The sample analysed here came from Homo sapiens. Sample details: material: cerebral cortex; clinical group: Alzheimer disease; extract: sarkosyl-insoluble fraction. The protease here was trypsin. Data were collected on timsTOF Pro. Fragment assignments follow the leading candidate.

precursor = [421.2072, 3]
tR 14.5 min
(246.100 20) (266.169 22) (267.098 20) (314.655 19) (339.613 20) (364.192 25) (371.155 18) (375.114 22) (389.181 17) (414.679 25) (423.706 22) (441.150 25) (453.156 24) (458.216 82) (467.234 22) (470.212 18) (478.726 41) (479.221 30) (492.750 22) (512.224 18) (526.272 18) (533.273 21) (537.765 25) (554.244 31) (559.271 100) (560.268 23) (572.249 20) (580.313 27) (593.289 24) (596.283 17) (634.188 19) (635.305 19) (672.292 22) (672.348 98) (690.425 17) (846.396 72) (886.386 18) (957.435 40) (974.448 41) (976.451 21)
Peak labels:
* 458.216 = y_3
* 559.271 = y_4
* 672.348 = y_5
* 846.396 = y_6
* 423.706 = y_6++
* 974.448 = y_7
* 957.435 = y_7-NH3
* 478.726 = y_7-H2O++
* 479.221 = y_7-NH3++
* 572.249 = b_5-H2O
Matches:
1) STVQC(pam)LTC(pam)HK - 99%
Chemical formula: C51H88N16O17S2; Theoretical neutral mass: 1260.5955 Da; Error: +3.4 ppm; Intensity explained: 46%; Bond coverage: 5 of 9; Source protein: Ubiquitin carboxyl-terminal hydrolase 8 (USP8, P40818); Precursor neutral mass: 1260.600 Da; Stretches of unproven order: S1-V3, C8-K10